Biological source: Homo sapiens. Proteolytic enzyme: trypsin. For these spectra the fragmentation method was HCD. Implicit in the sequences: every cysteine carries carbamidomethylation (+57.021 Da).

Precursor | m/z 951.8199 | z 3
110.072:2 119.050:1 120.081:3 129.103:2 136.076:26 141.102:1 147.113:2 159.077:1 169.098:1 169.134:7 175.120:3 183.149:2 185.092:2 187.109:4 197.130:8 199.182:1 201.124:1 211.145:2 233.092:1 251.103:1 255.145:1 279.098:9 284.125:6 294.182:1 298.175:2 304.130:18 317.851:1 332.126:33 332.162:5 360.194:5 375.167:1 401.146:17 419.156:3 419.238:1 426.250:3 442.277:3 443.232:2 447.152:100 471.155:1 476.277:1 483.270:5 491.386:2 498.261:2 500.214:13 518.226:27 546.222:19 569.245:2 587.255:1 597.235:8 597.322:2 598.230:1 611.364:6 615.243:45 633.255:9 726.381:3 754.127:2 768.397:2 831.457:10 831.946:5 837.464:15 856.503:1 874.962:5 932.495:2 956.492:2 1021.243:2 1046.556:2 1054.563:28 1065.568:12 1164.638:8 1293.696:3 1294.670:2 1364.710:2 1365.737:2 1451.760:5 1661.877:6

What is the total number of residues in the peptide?
The peptide has 27 residues.

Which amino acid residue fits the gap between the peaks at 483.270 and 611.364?
The distance between the peaks is 128.094, which fits the residue mass of lysine (K), 128.095.

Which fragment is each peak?
447.15 = b4, 615.24 = b6-H2O, 332.13 = b3, 1054.56 = y20++, 518.23 = a5, 136.08 = immonium Y, 546.22 = b5, 304.13 = a3, 837.46 = y8, 1065.57 = y10, 831.46 = y16++, 633.26 = b6, 279.10 = YD internal, 197.13 = PV internal, 1164.64 = y11, 169.13 = PV-CO internal, 611.36 = y6, 1661.88 = y16, 360.19 = PVY internal, 1451.76 = y14, 874.96 = y17++, 483.27 = y5, 187.11 = VS internal, 426.25 = y4, 419.16 = a4, 726.38 = y14++, 1293.70 = y12, 175.12 = y1, 956.49 = y18++, 183.15 = IP-CO internal, 211.15 = IP internal, 298.18 = SIP internal, 1364.71 = y13, 498.26 = PLSAE internal, 185.09 = SP internal, 169.10 = VS-H2O internal, 251.10 = YS internal, 419.24 = y8++, 255.15 = y2-NH3, 159.08 = SA internal, 233.09 = YS-H2O internal, 201.12 = SI internal

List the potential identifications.
1) (-17.03)-QGYDVSIPVYSPLSAEVDLPEKGPGPR: 99%

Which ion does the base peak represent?
At m/z 447.152: b4, corresponding to the first 4 residues (QGYD), charge 1+.

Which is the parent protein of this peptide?
Exostosin-2 (EXT2, Q93063), residues 224 to 250.

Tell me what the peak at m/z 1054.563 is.
m/z: 1054.563 | Ion: y20++ | Description: the last 20 residues (PVYSPLSAEVDLPEKGPGPR), charge 2+